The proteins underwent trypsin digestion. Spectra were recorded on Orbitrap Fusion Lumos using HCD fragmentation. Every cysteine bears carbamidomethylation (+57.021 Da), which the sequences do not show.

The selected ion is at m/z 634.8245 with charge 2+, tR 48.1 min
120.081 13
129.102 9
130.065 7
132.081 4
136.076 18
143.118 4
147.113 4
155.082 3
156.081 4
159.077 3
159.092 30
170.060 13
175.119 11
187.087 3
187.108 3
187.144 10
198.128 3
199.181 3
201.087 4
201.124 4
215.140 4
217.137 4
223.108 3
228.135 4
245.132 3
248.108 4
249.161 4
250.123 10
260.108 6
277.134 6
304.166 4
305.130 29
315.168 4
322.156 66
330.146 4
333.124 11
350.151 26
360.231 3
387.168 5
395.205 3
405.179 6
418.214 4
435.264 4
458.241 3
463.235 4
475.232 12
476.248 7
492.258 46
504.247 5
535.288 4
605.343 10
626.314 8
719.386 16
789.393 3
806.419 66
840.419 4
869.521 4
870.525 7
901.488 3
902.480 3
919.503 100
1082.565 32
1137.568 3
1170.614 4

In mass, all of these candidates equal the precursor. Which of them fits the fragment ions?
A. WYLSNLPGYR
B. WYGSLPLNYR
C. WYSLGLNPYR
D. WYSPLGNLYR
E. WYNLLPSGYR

Answer: A
Matched fragment ions of the b and y series: 10 for A, 4 for B, 5 for C, 4 for D and 5 for E.

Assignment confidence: near certain
Annotation:
mz,ion
136.08,imm Y
155.08,internal-PG
159.09,imm W
175.12,y1
201.12,internal-LS
228.14,internal-NL
315.17,internal-LSN
322.16,a2
350.15,b2
395.21,y3
463.24,b3
475.23,y4-NH3
492.26,y4
605.34,y5
626.31,prec-NH3++
719.39,y6
789.39,y7-NH3
806.42,y7
901.49,y8-H2O
902.48,y8-NH3
919.50,y8
1082.57,y9